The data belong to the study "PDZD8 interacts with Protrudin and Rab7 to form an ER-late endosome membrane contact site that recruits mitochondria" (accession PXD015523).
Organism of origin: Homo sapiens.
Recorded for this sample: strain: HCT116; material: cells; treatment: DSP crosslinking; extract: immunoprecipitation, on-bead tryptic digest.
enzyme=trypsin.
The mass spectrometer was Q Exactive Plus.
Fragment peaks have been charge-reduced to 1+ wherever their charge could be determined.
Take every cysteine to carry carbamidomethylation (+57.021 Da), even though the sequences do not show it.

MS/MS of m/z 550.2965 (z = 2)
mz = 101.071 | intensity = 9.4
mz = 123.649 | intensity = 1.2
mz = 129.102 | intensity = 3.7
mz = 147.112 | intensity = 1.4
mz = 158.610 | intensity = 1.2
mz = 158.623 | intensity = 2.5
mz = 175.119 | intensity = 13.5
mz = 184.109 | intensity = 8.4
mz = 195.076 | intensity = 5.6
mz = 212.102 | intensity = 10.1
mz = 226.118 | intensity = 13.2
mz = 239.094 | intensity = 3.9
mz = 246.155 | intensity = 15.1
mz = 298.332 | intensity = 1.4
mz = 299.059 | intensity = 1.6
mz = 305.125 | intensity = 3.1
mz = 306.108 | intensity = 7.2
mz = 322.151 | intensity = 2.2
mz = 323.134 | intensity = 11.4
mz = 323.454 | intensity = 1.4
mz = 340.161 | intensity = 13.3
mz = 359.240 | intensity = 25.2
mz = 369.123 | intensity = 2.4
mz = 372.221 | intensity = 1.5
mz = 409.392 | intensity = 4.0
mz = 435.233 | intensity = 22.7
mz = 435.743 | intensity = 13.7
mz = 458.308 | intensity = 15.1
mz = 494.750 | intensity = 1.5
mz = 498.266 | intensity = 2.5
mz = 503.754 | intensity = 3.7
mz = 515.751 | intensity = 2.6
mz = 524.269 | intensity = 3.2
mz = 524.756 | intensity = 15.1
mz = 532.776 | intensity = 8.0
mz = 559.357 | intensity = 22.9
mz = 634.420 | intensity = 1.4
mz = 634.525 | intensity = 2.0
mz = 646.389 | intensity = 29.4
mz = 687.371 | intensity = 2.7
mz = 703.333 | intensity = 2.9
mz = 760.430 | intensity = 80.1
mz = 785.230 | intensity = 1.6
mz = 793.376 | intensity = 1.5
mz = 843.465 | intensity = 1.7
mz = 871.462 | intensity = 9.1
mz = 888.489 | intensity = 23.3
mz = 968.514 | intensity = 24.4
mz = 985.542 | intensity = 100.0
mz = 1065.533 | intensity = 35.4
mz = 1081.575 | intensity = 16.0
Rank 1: NPQNSTVLAR (confidence 99%)
Mods: none; Calculated monoisotopic mass: 1098.5782 Da; Intensity explained: 73%; Bonds covered: 9 of 9; Protein's organism: Homo sapiens; Order not fixed by the main ion series: none
Matched peaks:
- 985.542: y9
- 760.430: y7
- 646.389: y6
- 359.240: y3
- 968.514: y9-NH3
- 888.489: y8
- 559.357: y5
- 458.308: y4
- 246.155: y2
- 435.743: y8-H2O 2+
- 175.119: y1
- 340.161: b3
- 226.118: PQ internal
- 323.134: b3-NH3
- 212.102: b2
- 101.071: imm Q
- 871.462: y8-NH3
- 184.109: a2
- 195.076: b2-NH3
- 322.151: b3-H2O